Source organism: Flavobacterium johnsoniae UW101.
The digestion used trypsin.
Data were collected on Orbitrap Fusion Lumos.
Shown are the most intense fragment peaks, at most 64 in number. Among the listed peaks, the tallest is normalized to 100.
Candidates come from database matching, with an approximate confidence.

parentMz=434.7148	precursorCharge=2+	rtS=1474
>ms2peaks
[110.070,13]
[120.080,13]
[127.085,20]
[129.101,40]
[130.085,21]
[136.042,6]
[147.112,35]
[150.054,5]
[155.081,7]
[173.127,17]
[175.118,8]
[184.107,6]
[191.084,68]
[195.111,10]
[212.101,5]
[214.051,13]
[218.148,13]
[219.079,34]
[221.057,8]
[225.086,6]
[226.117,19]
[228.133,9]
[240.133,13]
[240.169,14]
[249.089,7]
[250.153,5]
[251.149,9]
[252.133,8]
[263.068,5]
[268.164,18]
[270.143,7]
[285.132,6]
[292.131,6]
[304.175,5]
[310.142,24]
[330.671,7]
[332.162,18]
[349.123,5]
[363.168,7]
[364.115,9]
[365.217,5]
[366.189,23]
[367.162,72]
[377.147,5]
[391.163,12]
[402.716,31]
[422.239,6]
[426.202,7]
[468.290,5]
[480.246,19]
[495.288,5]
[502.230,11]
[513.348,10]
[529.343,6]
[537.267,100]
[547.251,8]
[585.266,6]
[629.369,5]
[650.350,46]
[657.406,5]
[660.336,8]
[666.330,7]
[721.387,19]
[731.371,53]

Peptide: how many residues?
It contains 8 residues.

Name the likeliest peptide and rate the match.
M(+15.99)ALGLGM(+31.99)K
Est. probability: 0.90
Runners-up: nothing close

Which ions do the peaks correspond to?
147.112 y1; 310.142 y2; 367.162 y3; 480.246 y4; 537.267 y5; 650.350 y6; 721.387 y7; 219.079 b2; 332.162 b3; 129.101 y1-H2O; 130.085 y1-NH3; 292.131 y2-H2O; 155.081 b2-CH4SO; 268.164 b3-CH4SO; 495.288 b6-CH4SO; 191.084 a2; 402.716 prec-CH4SO^2; 426.202 prec-NH3^2; 221.057 int GM(+31.99); 228.133 int GLG; 391.163 int GLGM(+31.99)